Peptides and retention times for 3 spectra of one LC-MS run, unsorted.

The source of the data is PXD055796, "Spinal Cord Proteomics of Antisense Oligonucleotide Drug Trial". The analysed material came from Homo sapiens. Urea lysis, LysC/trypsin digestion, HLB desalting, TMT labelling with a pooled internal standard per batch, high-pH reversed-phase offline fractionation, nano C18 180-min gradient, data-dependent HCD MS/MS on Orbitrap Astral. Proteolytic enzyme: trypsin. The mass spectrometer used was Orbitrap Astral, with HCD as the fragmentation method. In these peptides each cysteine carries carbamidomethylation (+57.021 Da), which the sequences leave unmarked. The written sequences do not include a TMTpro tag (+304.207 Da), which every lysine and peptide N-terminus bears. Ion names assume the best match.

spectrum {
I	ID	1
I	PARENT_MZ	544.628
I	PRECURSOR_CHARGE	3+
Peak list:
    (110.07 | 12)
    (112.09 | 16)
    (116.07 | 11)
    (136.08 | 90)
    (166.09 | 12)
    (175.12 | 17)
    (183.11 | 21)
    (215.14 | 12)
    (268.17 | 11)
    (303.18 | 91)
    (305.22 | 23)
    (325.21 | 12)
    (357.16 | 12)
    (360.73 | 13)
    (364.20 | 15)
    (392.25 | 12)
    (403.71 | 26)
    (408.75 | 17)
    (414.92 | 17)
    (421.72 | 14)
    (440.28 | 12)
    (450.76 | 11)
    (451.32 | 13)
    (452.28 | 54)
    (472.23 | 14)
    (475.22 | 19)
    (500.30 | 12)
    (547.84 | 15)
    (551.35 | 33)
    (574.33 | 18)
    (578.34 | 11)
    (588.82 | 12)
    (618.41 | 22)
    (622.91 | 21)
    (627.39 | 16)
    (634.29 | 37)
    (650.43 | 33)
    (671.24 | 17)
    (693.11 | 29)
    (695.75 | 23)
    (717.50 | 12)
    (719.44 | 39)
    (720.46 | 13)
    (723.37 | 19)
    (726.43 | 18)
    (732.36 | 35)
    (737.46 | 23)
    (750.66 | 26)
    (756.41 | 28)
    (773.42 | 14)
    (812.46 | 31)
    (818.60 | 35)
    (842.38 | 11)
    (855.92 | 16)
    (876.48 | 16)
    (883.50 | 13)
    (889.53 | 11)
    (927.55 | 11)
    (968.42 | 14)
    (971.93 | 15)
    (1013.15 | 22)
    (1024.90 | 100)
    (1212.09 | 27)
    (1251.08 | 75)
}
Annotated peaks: {"175.12": "y1 +R", "303.18": "y2 +Q", "475.22": "y4 +GN(deam)", "732.36": "y7 +VSA", "452.28": "b1 +F", "551.35": "b2 +V", "737.46": "b4 +VS", "719.44": "b4-H2O", "112.09": "immonium R-NH3", "136.08": "immonium Y"}
Interpretation: FVVSYVSAGN(deam)QR
Assignment confidence: secure, 98%
Eluted at 7.4 min

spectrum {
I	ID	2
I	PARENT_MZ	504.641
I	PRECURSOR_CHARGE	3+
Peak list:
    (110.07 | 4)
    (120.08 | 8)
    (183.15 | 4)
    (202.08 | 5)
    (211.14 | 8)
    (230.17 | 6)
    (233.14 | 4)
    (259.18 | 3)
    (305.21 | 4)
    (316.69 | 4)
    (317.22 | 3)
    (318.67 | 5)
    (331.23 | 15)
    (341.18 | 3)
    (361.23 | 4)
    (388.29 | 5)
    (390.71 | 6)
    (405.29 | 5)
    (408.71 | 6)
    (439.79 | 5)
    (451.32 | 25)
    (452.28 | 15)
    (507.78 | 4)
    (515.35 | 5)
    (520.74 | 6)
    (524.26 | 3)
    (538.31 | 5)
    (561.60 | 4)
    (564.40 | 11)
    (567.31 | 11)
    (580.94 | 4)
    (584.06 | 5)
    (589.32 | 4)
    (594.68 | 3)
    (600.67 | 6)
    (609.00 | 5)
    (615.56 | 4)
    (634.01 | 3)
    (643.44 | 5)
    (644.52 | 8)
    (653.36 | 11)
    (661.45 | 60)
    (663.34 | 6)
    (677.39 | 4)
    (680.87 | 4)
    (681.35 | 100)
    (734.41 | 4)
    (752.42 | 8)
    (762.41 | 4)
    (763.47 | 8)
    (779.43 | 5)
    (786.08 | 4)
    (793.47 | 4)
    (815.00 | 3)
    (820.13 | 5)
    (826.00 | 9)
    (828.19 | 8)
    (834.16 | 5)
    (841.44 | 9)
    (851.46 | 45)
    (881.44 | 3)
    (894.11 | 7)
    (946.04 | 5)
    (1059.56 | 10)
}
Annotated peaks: {"451.32": "y1 +K", "564.40": "y2 +L", "661.45": "y3 +P", "331.23": "y3²⁺", "452.28": "b1 +F", "567.31": "b2 +N(deam)", "681.35": "b3 +N", "851.46": "b5 +VA", "643.44": "y3-H2O", "663.34": "b3-H2O", "762.41": "b4-H2O", "653.36": "a3", "183.15": "internal PL-CO", "211.14": "internal PL", "120.08": "immonium F", "305.21": "cleaved tag"}
Interpretation: FN(deam)NVAPLK
Assignment confidence: probable, 90%
Alternative assignments: FNN(deam)VAPLK [outside chance, 5%]
The peaks do not settle the modification site.
Eluted at 7.8 min

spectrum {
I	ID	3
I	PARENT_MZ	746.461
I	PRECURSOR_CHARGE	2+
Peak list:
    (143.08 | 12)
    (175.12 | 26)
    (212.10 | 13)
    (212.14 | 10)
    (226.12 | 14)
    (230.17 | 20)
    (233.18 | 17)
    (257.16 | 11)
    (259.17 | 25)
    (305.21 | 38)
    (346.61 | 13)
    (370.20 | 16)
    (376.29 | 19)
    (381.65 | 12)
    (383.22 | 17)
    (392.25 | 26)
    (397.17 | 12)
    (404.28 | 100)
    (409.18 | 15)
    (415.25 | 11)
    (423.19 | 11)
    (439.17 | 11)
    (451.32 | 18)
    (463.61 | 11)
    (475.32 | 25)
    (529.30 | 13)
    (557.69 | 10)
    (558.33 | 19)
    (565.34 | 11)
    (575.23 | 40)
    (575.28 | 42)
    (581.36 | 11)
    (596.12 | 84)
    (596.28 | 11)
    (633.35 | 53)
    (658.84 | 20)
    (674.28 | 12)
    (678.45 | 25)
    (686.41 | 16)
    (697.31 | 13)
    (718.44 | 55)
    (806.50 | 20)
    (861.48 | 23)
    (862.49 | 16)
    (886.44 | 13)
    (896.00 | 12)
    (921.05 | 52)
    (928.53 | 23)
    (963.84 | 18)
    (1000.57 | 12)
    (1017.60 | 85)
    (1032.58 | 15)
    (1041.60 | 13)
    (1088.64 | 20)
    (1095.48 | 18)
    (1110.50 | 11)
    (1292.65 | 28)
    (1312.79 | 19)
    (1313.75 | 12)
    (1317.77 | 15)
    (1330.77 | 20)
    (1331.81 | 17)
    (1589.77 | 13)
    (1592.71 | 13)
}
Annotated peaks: {"451.32": "y1 +K", "678.45": "y3 +NL", "806.50": "y4 +Q", "1017.60": "y6 +PN", "1088.64": "y7 +A", "404.28": "b1 +V", "475.32": "b2 +A", "686.41": "b4 +PN", "1041.60": "b7 +QNL", "1000.57": "y6-NH3", "376.29": "a1", "305.21": "cleaved tag"}
Interpretation: VAPNQNLK
Assignment confidence: secure, 99%
Eluted at 3.2 min